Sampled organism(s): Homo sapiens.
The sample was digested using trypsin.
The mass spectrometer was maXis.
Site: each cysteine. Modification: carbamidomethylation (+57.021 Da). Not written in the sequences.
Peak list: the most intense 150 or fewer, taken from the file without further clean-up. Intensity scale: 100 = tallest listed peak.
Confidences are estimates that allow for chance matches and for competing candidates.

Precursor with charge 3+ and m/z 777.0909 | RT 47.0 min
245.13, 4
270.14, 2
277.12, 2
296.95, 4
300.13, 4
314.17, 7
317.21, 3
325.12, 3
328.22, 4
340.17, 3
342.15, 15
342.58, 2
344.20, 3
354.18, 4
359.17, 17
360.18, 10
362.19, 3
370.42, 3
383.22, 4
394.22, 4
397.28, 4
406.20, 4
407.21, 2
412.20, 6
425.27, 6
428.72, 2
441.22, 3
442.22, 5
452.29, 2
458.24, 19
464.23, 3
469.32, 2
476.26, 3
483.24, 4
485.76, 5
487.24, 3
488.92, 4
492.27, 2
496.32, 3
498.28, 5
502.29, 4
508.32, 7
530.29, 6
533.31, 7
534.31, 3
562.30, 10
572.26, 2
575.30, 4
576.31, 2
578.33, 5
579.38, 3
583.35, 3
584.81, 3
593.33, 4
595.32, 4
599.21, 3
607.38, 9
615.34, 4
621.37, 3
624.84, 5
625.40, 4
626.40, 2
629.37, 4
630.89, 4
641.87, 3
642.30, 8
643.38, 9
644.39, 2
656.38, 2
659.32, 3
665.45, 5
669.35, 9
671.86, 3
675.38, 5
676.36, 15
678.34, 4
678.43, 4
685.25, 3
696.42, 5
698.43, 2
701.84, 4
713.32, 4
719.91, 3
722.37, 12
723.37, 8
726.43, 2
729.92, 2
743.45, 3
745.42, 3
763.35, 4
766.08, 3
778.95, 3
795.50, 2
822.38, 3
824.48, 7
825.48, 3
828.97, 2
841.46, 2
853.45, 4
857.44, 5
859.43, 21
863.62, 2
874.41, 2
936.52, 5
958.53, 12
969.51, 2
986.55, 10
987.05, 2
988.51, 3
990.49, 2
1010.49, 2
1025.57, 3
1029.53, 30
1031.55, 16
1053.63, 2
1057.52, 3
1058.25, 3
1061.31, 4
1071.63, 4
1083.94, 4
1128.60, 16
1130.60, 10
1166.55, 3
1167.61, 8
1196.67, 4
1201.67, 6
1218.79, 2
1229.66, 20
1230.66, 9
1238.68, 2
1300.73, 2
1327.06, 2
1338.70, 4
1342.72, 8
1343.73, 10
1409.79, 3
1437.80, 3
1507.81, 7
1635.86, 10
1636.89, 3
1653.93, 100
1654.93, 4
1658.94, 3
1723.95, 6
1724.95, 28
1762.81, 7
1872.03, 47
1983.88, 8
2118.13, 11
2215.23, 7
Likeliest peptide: NPFVFAPTLLTVAVHFEEVAK
P(correct): 99%
Elemental formula: C112H169N25O29
Theoretical neutral mass: 2328.2518 Da
Bond coverage: 13 of 20
Source protein: Afamin (AFM, P43652)
Location: 170-190
Species: Homo sapiens
Interpreted peaks:
245.13	int PF
270.14	int APT
277.12	int FE
328.22	int TLL
342.15	b3-NH3
344.20	int PFV
359.17	b3
441.22	b4-NH3
458.24	b4
562.30	int PFVFA
575.30	y5
576.31	y5 M+1
615.34	y11++
625.40	int PTLLTV
626.40	int PTLLTV M+1
659.32	b6-NH3
671.86	y12++
719.91	y13-NH3++
722.37	y6
723.37	y6 M+1
859.43	y7
936.52	y17++
969.51	b9-H2O
1029.53	y9
1128.60	y10
1201.67	b11
1229.66	y11
1230.66	y11 M+1
1300.73	b12
1342.72	y12
1343.73	y12 M+1
1437.80	y13-H2O
1636.89	y15-NH3
1653.93	y15
1654.93	y15 M+1
1724.95	y16
1872.03	y17
2118.13	y19
2215.23	y20